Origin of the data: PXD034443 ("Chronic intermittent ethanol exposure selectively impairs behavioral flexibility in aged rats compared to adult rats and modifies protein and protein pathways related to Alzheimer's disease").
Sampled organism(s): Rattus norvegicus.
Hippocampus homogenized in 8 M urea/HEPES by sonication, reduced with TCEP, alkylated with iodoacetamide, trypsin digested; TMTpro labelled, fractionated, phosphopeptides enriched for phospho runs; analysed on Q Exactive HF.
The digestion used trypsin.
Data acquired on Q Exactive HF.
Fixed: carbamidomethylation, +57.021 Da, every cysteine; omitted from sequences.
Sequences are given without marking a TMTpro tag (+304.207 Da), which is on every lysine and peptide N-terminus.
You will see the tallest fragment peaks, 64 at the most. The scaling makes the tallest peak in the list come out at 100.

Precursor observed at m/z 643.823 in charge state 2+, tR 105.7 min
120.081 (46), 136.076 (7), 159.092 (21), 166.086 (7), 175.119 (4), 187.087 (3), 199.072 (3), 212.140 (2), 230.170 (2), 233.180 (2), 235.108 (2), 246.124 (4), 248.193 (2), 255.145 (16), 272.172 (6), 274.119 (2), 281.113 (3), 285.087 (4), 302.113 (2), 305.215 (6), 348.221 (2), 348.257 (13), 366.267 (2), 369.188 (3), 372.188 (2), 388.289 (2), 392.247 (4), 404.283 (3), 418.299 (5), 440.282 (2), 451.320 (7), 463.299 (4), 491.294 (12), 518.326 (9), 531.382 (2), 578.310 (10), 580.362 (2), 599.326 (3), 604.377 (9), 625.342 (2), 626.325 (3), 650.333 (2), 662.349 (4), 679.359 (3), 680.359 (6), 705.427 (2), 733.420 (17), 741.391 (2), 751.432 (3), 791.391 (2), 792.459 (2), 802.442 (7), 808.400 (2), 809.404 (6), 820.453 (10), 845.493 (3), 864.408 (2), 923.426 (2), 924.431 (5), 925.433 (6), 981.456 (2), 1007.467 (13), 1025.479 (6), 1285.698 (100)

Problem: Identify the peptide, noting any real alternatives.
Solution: WLESWDF
Posterior probability: 0.98
Other contenders: -

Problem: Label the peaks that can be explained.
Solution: 166.09 y1, 281.11 y2, 491.29 b1, 604.38 b2, 733.42 b3, 820.45 b4, 802.44 b4-18, 463.30 a1, 705.43 a3, 792.46 a4, 120.08 F immonium, 159.09 W immonium, 305.22 whole tag

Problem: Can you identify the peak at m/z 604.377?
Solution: m/z 604.377 is due to b2, that is, the first 2 residues (WL), charge 1+.

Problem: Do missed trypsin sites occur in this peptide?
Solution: None.

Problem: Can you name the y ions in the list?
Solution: y1 and y2.